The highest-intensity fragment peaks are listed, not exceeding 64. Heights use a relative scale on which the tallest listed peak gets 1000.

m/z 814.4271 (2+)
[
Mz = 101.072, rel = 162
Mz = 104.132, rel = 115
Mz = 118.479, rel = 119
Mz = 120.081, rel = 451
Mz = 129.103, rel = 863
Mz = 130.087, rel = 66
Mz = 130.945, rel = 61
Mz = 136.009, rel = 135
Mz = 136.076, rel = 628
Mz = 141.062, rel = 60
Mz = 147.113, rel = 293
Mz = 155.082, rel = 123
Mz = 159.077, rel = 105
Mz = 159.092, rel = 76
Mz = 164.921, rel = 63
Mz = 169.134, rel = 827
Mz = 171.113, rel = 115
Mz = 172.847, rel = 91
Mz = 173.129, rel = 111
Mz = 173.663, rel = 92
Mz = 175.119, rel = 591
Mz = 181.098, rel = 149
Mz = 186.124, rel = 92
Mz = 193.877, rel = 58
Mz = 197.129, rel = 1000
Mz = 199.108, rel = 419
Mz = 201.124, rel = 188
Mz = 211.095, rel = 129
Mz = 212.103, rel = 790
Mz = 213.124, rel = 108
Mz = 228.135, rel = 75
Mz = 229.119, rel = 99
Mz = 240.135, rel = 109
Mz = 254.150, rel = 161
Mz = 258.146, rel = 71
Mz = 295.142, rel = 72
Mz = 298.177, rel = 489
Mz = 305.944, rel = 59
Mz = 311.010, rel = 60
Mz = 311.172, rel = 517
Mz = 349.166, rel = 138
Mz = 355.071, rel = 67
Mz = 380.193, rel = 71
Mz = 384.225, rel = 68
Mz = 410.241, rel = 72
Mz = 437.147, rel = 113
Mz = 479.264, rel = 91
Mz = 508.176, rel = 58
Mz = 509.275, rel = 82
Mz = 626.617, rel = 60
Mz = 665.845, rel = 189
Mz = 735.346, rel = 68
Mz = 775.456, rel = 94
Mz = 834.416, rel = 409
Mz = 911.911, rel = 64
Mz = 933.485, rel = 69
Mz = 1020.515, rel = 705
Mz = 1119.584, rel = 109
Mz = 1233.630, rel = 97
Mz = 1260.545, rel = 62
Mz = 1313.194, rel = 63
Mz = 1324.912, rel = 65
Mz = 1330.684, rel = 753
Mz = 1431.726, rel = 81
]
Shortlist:
1. VPTPNVSIVD[Carbamidomethyl]LTC[Carbamidomethyl]R (prob. 65%)
Observed mass: 1626.840 Da
Fragment matches: 169.134 is a2; 175.119 is y1; 197.129 is b2; 298.177 is b3; 311.172 is internal PNV; 509.275 is b5; 665.845 is y11^2; 933.485 is y7; 1020.515 is y8; 1119.584 is y9; 1233.630 is y10; 1330.684 is y11; 1431.726 is y12

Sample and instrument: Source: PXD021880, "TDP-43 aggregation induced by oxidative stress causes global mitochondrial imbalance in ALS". Sample source (organism): Mus musculus. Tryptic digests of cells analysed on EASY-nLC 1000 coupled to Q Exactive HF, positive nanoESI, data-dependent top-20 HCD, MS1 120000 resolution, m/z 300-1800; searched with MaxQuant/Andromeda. The digestion used trypsin. Measured on Q Exactive HF. Fragments with a clear isotope pattern were recalculated as singly charged ions.